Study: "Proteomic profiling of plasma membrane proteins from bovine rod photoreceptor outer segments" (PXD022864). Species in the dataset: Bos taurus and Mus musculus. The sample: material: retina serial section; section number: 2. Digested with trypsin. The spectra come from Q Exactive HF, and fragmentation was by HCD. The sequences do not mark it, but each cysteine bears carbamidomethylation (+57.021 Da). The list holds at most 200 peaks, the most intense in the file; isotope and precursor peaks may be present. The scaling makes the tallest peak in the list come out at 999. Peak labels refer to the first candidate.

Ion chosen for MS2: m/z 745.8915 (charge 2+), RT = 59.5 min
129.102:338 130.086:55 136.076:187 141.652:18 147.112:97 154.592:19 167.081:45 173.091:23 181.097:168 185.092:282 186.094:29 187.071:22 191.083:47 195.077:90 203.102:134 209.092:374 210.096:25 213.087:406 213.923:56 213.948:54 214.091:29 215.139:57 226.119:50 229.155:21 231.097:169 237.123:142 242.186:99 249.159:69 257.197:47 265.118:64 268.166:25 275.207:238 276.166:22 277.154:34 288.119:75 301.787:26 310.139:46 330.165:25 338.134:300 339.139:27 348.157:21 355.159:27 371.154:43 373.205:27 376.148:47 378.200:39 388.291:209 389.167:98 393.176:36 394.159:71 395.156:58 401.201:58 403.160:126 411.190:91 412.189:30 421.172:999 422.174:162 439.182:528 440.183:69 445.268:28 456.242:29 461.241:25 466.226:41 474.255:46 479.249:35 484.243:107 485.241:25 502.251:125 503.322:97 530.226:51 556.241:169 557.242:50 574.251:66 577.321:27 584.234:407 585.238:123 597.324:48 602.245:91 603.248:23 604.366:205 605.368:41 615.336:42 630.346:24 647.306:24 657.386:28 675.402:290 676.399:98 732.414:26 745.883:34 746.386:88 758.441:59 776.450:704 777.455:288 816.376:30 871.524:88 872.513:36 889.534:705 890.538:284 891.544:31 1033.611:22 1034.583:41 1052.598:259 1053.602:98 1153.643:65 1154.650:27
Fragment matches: 147.112 y1 | 275.207 y2 | 388.291 y3 | 503.322 y4 | 604.366 y5 | 675.402 y6 | 776.450 y7 | 889.534 y8 | 445.268 y8²⁺ | 1052.598 y9 | 1153.643 y10 | 577.321 y10²⁺ | 209.092 b2 | 338.134 b3 | 439.182 b4 | 602.245 b5 | 816.376 b7 | 129.102 y1-H2O | 130.086 y1-NH3 | 257.197 y2-H2O | 657.386 y6-H2O | 758.441 y7-H2O | 871.524 y8-H2O | 872.513 y8-NH3 | 1034.583 y9-H2O | 191.083 b2-H2O | 421.172 b4-H2O | 584.234 b5-H2O | 181.097 a2 | 310.139 a3 | 411.190 a4 | 574.251 a5 | 173.091 int(TA) | 203.102 int(ET-CO) | 213.087 int(ET-H2O) | 215.139 int(LT) | 231.097 int(ET) | 237.123 int(TY-CO) | 242.186 int(LK) | 249.159 int(YL-CO) | 265.118 int(TY) | 277.154 int(YL) | 288.119 int(ATD) | 330.165 int(TDL) | 376.148 int(ETY-H2O) | 378.200 int(TYL) | 389.167 int(TATD) | 394.159 int(ETY) | 401.201 int(ATDL) | 479.249 int(TYLT) | 136.076 imm Y | 210.096 b2 M+1 | 214.091 int(ET-H2O) M+1 | 339.139 b3 M+1 | 412.189 a4 M+1 | 422.174 b4-H2O M+1 | 440.183 b4 M+1 | 585.238 b5-H2O M+1 | 603.248 b5 M+1 | 605.368 y5 M+1 | 777.455 y7 M+1 | 890.538 y8 M+1 | 891.544 y8 M+2 | 1053.602 y9 M+1 | 1154.650 y10 M+1
Candidate: (pyro)-QPETYLTATDLKK
Confidence: firm
Next best: none in contention
Modifications: cyclisation to pyroglutamate on the N-terminus | Chemical formula: C67H107N15O23 | Theoretical neutral mass: 1489.7664 Da | Precursor error: +1.4 ppm | Intensity explained: 82% | Bonds covered: 11 of 12 | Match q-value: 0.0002 | Protein match: Interphotoreceptor matrix proteoglycan 1 (Impg1, Q8R1W8) | Location: 347-359 | Taxon: Mus musculus | Precursor neutral mass: 1489.768 Da